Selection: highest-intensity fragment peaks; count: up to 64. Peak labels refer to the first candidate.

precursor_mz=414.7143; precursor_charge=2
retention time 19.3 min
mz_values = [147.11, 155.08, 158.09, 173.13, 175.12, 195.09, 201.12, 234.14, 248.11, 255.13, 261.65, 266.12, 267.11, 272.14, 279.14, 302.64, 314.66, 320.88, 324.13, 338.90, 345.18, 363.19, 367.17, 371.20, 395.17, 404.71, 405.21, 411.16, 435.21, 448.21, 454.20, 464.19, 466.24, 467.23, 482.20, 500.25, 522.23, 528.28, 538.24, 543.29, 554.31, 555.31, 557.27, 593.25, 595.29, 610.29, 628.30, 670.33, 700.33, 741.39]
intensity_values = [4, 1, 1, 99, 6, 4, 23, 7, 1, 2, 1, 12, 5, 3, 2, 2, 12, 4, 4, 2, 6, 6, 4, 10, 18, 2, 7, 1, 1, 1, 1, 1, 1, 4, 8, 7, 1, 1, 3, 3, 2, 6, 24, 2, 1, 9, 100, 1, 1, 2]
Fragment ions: y1 147.11; y2 234.14; y3 363.19; y5 557.27; y5^2 279.14; y6 628.30; y6^2 314.66; y7 741.39; y7^2 371.20; b2 201.12; b5 466.24; b6 595.29; y3-H2O 345.18; y6-H2O 610.29; a2 173.13; int. GH 195.09; int. AGH 266.12; int. GHE 324.13; int. AGHE 395.17; int. GHES 411.16
Peptide: SLAGHESK
Confidence in the match: very strong, 99%
Modified residues: none
Mass error: +0.4 ppm
Share of listed intensity explained: 80%
Backbone bonds with an ion: 6 of 7
Residues the ladder does not order: G4-H5

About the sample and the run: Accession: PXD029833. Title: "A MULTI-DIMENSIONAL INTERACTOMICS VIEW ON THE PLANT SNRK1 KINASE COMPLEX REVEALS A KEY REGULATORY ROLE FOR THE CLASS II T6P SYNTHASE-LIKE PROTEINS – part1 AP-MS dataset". The sample was prepared from Arabidopsis thaliana. The protein sample was treated with trypsin for digestion.